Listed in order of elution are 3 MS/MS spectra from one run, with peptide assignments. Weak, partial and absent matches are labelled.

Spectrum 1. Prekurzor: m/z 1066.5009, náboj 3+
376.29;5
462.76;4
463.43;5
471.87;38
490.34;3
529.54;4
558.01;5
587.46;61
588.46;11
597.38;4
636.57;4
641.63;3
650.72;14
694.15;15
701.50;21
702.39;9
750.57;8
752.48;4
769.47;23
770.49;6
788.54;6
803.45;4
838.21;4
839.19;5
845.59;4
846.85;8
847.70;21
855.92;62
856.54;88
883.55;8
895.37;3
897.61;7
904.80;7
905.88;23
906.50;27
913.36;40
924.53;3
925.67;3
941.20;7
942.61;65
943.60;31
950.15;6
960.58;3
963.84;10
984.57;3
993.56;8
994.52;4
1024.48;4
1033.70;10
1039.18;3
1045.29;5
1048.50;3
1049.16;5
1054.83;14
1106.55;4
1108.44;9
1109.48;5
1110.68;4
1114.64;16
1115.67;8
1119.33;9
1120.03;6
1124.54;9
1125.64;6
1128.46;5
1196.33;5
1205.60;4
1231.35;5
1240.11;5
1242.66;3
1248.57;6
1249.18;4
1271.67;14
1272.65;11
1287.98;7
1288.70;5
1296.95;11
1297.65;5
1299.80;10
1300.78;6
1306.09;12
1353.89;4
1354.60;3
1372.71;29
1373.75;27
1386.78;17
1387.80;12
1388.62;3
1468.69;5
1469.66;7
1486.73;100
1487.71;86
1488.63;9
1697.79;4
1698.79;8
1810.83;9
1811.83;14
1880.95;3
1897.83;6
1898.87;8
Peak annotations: nothing assigned
Leading candidate: no peptide assigned

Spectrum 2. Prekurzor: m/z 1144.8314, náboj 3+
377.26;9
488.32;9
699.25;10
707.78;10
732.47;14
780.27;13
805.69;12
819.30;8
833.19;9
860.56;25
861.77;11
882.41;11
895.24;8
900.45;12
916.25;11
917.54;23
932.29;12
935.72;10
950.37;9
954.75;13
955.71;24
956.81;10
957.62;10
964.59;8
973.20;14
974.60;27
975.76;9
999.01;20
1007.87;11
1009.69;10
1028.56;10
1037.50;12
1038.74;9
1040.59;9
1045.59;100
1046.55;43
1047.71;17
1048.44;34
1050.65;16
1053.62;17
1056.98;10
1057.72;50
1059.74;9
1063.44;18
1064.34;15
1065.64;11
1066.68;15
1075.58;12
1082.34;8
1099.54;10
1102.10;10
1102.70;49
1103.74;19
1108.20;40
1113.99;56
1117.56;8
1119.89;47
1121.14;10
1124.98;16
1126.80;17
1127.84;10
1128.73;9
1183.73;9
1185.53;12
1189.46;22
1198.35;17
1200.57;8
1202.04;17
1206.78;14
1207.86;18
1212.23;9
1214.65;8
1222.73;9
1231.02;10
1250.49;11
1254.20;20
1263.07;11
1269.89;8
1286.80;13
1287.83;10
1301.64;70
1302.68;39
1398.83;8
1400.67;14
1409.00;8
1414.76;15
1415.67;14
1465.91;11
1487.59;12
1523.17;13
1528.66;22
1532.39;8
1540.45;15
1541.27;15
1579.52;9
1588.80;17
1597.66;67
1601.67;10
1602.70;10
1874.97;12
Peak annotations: nothing assigned
Leading candidate: unknown

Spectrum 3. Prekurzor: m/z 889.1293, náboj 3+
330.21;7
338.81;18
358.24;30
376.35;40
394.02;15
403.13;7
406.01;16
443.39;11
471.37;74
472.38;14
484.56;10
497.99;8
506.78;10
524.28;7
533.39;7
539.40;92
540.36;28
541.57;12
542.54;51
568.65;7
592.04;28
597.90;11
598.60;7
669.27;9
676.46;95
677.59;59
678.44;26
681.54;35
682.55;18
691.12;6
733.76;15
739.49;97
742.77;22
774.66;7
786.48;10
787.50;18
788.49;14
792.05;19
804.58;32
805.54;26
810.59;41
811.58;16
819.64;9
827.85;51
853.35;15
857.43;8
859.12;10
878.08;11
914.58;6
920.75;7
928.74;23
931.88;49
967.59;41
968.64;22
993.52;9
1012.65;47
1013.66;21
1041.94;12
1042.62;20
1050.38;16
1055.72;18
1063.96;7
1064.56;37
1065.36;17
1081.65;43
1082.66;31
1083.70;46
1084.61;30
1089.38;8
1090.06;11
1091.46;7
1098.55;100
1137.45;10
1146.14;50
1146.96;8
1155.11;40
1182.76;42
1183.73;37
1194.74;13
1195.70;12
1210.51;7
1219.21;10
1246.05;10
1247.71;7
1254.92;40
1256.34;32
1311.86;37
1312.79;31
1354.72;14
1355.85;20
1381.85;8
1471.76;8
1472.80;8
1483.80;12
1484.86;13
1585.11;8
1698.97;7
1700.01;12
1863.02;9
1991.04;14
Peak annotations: nothing assigned
Leading candidate: unknown

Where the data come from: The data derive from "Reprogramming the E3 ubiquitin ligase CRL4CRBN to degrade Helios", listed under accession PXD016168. Sample from Homo sapiens. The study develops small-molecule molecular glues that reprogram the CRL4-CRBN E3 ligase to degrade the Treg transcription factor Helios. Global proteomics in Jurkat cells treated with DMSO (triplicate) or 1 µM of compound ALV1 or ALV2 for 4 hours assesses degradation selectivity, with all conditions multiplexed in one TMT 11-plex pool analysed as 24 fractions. Experimental condition: run type: fraction series; strain: Jurkat; material: cells; health: T-cell acute lymphoblastic leukemia cell line; time: 4 hours; tmt channels: vehicle (DMSO) x3, ALV1 1 µM, ALV2 1 µM; fraction: 20. Digestion was done with trypsin. Fragmentation by CID; spectra measured on Orbitrap Fusion Lumos. Fragment tolerance: 0.5 m/z.